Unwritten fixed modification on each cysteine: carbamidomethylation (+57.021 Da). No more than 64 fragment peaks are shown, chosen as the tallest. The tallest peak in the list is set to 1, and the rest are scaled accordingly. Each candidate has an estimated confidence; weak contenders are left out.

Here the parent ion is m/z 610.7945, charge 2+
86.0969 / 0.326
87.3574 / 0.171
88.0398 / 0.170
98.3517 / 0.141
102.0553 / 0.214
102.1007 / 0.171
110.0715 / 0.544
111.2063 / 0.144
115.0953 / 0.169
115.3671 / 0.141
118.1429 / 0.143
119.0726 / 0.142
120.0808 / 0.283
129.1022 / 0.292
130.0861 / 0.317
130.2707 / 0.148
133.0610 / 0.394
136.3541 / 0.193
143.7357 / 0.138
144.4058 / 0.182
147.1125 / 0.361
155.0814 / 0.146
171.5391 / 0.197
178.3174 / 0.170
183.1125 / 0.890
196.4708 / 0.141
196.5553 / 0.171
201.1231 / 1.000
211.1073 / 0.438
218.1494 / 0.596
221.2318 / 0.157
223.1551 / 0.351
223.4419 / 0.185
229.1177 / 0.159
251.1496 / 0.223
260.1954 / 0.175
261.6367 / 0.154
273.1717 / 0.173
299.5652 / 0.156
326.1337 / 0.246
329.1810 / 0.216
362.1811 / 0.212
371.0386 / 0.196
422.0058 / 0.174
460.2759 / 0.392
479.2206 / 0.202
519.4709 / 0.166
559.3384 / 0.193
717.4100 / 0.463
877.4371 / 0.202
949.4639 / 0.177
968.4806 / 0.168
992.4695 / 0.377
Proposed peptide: EVDCGTVLEAK, probability 99%
Molecular formula: C50H85N13O20S | Precursor error: -0.8 ppm | Share of listed intensity explained: 44% | Backbone bonds with an ion: 7 of 10 | From protein: Soluble scavenger receptor cysteine-rich domain-containing protein SSC5D (LOC115573554, A0A671VY82) | Location: 70-80 | Taxon: Sparus aurata | Neutral mass: 1219.574 Da | Residues whose order the peaks leave open: E1-V2, G5-T6, L8-E9
Assigned peaks: 86.0969 Imm-L/I, 88.0398 Imm-D, 102.0553 a1, 129.1022 y1-18, 130.0861 y1-17, 147.1125 y1, 201.1231 a2, 211.1073 b2-18, 218.1494 y2, 229.1177 b2, 326.1337 b3-18, 329.1810 y3-18, 460.2759 y4, 559.3384 y5, 717.4100 y7, 877.4371 y8, 992.4695 y9

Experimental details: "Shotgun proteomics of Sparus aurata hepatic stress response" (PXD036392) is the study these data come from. Species sampled: Sparus aurata. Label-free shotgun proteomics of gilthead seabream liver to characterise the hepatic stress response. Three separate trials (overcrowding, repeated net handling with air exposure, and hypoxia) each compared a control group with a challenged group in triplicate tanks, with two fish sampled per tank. Sample conditions: material: liver; trial: hypoxia; time: 48 h. The proteins had been digested by trypsin. The mass spectrometer was Q Exactive.